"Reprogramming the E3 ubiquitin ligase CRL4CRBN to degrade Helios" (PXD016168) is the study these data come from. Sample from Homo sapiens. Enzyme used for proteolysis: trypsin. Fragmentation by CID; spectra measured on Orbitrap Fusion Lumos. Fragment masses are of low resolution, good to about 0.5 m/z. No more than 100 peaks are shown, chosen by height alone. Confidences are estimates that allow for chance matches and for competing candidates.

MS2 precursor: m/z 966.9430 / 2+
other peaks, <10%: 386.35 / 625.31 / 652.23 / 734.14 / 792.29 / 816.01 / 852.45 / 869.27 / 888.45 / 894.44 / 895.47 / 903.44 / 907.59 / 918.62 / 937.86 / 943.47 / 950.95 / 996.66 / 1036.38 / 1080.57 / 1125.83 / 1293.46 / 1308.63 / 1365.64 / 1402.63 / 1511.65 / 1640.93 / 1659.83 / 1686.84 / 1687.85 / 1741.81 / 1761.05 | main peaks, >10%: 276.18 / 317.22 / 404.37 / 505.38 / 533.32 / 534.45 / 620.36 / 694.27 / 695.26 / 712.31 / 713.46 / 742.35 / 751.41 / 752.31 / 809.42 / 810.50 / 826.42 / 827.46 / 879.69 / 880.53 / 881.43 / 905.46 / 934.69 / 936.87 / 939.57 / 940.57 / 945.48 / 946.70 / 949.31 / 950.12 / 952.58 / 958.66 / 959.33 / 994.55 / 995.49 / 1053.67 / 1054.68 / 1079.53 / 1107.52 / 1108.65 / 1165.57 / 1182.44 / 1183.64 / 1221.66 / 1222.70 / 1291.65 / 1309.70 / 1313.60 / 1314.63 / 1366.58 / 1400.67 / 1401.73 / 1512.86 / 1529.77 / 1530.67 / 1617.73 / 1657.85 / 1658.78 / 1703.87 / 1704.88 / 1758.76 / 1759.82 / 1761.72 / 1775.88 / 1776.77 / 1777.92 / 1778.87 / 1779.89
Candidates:
1. (tmt)-SSESMENINSGYETR - near certain, 99%
PTMs: a TMT 6/10/11-plex tag on the N-terminus; Precursor error: -1.0 ppm; Bond coverage: 13 of 14; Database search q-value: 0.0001; Source protein: Inactive histone-lysine N-methyltransferase 2E (KMT2E, Q8IZD2); Organism: Homo sapiens; Neutral mass: 1931.871 Da; Stretches of unproven order: Y12-E13
Peak labels:
276.18: y2
625.31: y5
712.31: y6
826.42: y7
939.57: y8
1053.67: y9
1182.44: y10
1313.60: y11
1400.67: y12
1529.77: y13
317.22: b1
404.37: b2
533.32: b3
620.36: b4
751.41: b5
880.53: b6
994.55: b7
1107.52: b8
1221.66: b9
1308.63: b10
1365.64: b11
1657.85: b13
1758.76: b14
1165.57: y10-NH3
386.35: b2-H2O
1291.65: b10-NH3
1741.81: b14-NH3
505.38: a3
852.45: a6
1511.65: b12-NH3 or y13-H2O
534.45: b3+i
1530.67: y13+i